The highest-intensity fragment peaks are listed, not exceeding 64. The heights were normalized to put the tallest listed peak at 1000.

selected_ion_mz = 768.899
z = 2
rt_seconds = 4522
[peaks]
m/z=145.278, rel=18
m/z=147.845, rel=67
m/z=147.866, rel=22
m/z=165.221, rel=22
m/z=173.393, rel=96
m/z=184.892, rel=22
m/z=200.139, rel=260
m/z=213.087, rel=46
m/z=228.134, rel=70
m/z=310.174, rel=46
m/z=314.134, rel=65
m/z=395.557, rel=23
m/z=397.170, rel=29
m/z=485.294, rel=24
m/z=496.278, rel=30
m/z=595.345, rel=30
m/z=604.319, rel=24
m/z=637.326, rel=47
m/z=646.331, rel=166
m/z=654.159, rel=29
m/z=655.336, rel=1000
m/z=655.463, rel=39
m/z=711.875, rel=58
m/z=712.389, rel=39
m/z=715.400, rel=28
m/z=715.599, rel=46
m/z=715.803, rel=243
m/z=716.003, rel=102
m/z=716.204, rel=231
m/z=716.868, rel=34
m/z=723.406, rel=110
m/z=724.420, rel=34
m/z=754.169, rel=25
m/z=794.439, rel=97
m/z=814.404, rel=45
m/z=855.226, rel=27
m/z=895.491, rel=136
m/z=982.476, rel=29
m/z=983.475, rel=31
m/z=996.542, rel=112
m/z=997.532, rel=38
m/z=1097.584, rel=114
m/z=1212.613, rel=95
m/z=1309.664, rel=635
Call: no peptide assigned
Neutral mass: 1535.783 Da

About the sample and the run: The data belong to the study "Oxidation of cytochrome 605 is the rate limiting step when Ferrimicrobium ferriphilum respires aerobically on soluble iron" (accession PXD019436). This one is from Ferrimicrobium acidiphilum DSM 19497. Recorded for this sample: run type: fraction series; strain: DSM 19497; material: cells; fraction: basic reverse phase fraction 07. The enzyme used for digestion was trypsin. Data were collected with HCD fragmentation on Orbitrap Fusion.